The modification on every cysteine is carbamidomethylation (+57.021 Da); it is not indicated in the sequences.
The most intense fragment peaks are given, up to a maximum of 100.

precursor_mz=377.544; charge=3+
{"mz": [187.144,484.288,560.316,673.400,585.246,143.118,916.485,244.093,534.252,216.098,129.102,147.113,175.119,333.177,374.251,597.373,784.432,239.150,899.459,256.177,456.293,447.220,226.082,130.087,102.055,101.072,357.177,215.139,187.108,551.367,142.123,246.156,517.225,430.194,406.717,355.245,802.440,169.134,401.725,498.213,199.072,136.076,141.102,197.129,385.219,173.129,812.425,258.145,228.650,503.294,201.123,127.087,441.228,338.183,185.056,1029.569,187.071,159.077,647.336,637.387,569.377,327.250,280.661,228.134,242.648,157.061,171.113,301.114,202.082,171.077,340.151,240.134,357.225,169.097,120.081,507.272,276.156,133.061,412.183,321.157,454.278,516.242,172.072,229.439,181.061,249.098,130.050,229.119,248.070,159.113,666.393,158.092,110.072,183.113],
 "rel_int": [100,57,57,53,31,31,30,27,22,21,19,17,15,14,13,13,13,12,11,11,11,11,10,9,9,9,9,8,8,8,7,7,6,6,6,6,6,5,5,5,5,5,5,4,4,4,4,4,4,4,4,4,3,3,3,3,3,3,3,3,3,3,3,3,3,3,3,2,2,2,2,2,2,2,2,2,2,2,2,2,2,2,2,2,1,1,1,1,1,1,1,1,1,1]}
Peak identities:
a2 187.144
y5 560.316
y6 673.400
y8 916.485
y1 175.119
y3 374.251
y7-H2O 784.432
y8-NH3 899.459
immonium E 102.055
INE internal 357.177
b2 215.139
y2 246.156
y7 802.440
y7++ 401.725
b2-H2O 197.129
y4 503.294
y9 1029.569
y5++ 280.661
y3-NH3 357.225
y1-NH3 158.092
Rank 1: TINELGEKAR (prob. 99%)
Formula: C47H83N15O17
Theoretical neutral mass: 1129.6091 Da
Explained intensity: 41%
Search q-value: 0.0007
Source protein: Dihydrolipoyllysine-residue succinyltransferase component of 2-oxoglutarate dehydrogenase complex, mitochondrial (Dlst, Q9D2G2)
Protein positions: 347-356

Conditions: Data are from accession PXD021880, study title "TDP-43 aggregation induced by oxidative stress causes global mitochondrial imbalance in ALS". The sample was taken from Mus musculus. Tryptic digests of cells analysed on EASY-nLC 1000 coupled to Q Exactive HF, positive nanoESI, data-dependent top-20 HCD, MS1 120000 resolution, m/z 300-1800; searched with MaxQuant/Andromeda. Enzyme: trypsin. Data acquired on Q Exactive HF. Fragment peaks have been charge-reduced to 1+ wherever their charge could be determined.